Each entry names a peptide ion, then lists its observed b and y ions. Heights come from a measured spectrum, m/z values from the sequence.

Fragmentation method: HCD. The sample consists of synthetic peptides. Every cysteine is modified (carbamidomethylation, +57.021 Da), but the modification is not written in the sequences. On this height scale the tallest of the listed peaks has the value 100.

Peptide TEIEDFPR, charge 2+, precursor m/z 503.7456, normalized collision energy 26
175.1190	2	y1
231.0975	74	b2
272.1717	7	y2
344.1816	7	b3
388.7005	9	y6++
419.2401	19	y3
473.2242	2	b4
534.2671	23	y4
663.3097	57	y5
776.3937	100	y6
905.4363	5	y7

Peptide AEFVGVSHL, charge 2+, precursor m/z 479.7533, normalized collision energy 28
132.1019	38	y1
201.0870	67	b2
269.1608	22	y2
348.1554	32	b3
356.1928	27	y3
379.7134	4	y7++
447.2238	3	b4
455.2613	5	y4
512.2827	100	y5
611.3511	48	y6
758.4196	60	y7
887.4622	3	y8

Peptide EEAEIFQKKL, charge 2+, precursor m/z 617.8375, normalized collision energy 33
132.1019	7	y1
259.0925	69	b2
260.1969	50	y2
330.1296	31	b3
332.2130	4	y5++
388.2918	63	y3
388.7551	12	y6++
453.2764	8	y7++
459.1722	27	b4
488.7949	28	y8++
516.3504	27	y4
552.2902	18	b9++
553.3162	8	y9++
572.2562	8	b5
663.4188	100	y5
719.3246	1	b6
776.5029	50	y6
905.5455	30	y7
976.5826	55	y8
1103.5731	4	b9
1105.6252	4	y9

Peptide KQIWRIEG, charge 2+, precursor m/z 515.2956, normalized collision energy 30
257.1608	11	b2
356.7163	4	b5++
370.2449	17	b3
413.2583	4	b6++
451.2481	2	y7++
474.2671	9	y4
477.7796	15	b7++
556.3242	1	b4
660.3464	44	y5
712.4253	3	b5
773.4304	100	y6
825.5094	1	b6
901.4890	89	y7

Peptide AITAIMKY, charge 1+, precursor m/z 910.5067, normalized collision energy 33
185.1284	11	b2
286.1761	45	b3
310.1761	26	y2
357.2133	100	b4
441.2166	19	y3
470.2973	29	b5
554.3007	6	y4
601.3378	7	b6
625.3378	4	y5
726.3855	7	y6

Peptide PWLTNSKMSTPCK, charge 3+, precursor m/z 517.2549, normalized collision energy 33
147.1128	30	y1
284.1393	64	b2
307.1435	19	y2
397.2234	19	b3
404.1962	100	y3
469.7253	2	y8++
498.2711	7	b4
505.2439	17	y4
526.7468	13	y9++
573.7842	3	b10++
577.2706	39	y10++
592.2759	43	y5
612.3140	7	b5
622.3106	4	b11++
633.8127	55	y11++
699.3461	6	b6
723.3164	61	y6
726.8524	37	y12++
827.4410	5	b7
851.4114	10	y7
938.4434	13	y8
1052.4863	11	y9
1153.5341	17	y10

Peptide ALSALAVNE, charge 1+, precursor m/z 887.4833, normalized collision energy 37
185.1284	64	b2
262.1034	21	y2
272.1605	100	b3
343.1976	94	b4
456.2816	12	b5
527.3188	8	b6

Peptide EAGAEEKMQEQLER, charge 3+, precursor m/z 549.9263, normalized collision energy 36
175.1190	38	y1
201.0870	18	b2
258.1085	21	b3
304.1616	21	y2
417.2456	33	y3
467.2266	1	y7++
531.2740	26	y8++
545.3042	47	y4
595.7953	14	y9++
660.3167	10	y10++
674.3468	58	y5
695.8352	6	y11++
724.3459	21	y12++
759.8645	6	y13++
802.4053	70	y6
933.4459	100	y7
1061.5408	23	y8
1190.5834	8	y9
1319.6260	2	y10

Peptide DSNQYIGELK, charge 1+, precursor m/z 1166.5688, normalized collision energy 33
147.1128	14	y1
203.0663	5	b2
260.1969	34	y2
317.1092	12	b3
389.2395	9	y3
445.1678	80	b4
446.2609	100	y4
559.3450	60	y5
608.2311	82	b5
721.3151	12	b6
722.4083	32	y6
778.3366	7	b7
850.4669	7	y7
907.3792	11	b8
964.5098	5	y8
1051.5419	10	y9

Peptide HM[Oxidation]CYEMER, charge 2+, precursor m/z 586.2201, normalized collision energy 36
175.1190	39	y1
285.1016	13	b2
304.1616	4	y2
435.2020	22	y3
564.2446	12	y4
727.3079	28	y5
737.2382	4	b5
868.2786	1	b6
887.3386	100	y6
1034.3740	9	y7

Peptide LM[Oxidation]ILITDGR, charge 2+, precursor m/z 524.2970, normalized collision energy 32
175.1190	2	y1
232.1404	34	y2
261.1267	70	b2
347.1674	4	y3
374.2108	34	b3
448.2150	25	y4
467.7549	5	y8++
487.2949	8	b4
561.2991	47	y5
674.3832	64	y6
787.4672	100	y7
934.5026	5	y8

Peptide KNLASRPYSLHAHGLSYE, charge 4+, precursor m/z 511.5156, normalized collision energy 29
148.0604	97	y1
243.1452	2	b2
311.1237	20	y2
335.7034	3	b6++
492.6004	12	b13+++
511.6075	52	b14+++
549.3022	40	b15+++
565.8195	2	b10++
578.3129	100	b16+++
632.6674	6	b17+++
634.3489	6	b11++
669.8675	9	b12++
738.3969	6	b13++
766.9077	3	b14++
823.4497	2	b15++
866.9657	6	b16++

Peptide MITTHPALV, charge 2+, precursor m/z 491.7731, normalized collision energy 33
118.0863	28	y1
231.1703	29	y2
245.1318	38	b2
302.2074	3	y3
346.1795	8	b3
376.6916	6	b7++
399.2602	86	y4
426.2529	2	y8++
536.3191	21	y5
584.2861	17	b5
637.3668	8	y6
681.3389	3	b6
738.4145	100	y7
752.3760	23	b7
851.4985	33	y8
865.4600	12	b8